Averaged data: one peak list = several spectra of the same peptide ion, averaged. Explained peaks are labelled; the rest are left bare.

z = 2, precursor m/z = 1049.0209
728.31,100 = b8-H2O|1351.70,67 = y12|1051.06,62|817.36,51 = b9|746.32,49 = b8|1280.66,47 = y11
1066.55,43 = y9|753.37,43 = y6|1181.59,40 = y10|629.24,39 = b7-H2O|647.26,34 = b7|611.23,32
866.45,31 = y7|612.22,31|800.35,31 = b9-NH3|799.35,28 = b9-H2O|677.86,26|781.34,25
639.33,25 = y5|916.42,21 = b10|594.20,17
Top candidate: ADNASSTVAVDSLLNYETVK (very likely)
Chemical formula: C89H145N23O35; Theoretical neutral mass: 2096.0273 Da; Explained intensity: 77%; Residues the ladder does not order: A1-T7, S12-L13, Y16-K20

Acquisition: Taxon: Zea mays. Peptide fragmentation: CID.